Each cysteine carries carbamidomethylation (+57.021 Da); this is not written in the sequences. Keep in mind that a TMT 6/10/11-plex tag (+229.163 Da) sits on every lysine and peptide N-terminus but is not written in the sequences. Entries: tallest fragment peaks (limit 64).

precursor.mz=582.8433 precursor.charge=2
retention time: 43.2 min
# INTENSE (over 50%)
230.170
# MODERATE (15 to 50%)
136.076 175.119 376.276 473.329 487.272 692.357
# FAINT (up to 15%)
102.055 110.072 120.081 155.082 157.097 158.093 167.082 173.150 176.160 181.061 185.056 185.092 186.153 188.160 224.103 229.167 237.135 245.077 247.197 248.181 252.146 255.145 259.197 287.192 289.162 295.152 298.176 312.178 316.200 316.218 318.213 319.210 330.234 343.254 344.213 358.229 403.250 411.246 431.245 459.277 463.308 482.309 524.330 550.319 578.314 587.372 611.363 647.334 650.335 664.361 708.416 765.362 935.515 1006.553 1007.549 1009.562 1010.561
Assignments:
- y_1, 376.276
- y_2, 473.329
- y_3, 587.372
- b_1, 287.192
- b_2, 344.213
- b_3, 431.245
- b_4, 578.314
- b_5, 692.357
- a_1, 259.197
- a_2, 316.218
- a_3, 403.250
- a_4, 550.319
- a_5, 664.361
- immonium F, 120.081
- whole tag, 230.170
Top hit: GGSFNPK
How sure: 0.99
Modified residues: only the fixed ones
Elemental formula: C47[13C]8H87N11[15N]2O14
Monoisotopic mass: 1163.6705 Da
Explained intensity: 47%
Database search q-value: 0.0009
Taxon: Emiliania huxleyi
Precursor neutral mass: 1163.672 Da
Residues whose order the peaks leave open: none

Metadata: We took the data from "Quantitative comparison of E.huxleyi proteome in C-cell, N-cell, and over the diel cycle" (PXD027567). This one is from Emiliania huxleyi. Cleaved with trypsin. Fragment spectra were generated by HCD and measured on Q Exactive HF.